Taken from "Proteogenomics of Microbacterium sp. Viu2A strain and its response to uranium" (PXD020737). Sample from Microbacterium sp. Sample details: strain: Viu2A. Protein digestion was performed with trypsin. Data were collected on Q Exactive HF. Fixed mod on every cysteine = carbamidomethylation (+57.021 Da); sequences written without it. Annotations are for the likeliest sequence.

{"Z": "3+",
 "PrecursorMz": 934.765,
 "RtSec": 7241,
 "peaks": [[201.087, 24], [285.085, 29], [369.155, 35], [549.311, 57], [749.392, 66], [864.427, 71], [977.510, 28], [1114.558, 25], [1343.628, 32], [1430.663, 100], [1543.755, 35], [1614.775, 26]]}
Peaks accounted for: 549.311: y5, 749.392: y7, 864.427: y8, 977.510: y9, 1114.558: y10, 1343.628: y12, 1430.663: y13, 1543.755: y14, 1614.775: y15, 201.087: b2, 369.155: b3-H2O
Call: EAWDSAWNDLALSNDHLDAEIGGFR
Confidence: 0.90
Modifications: none; Monoisotopic mass: 2801.2681 Da; Share of listed intensity explained: 95%; Bond coverage: 10 of 24; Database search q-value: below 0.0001; Precursor neutral mass: 2801.273 Da; Stretches of unproven order: E1-A2, W3-L10, N14-D15, A19-E20, I21-R25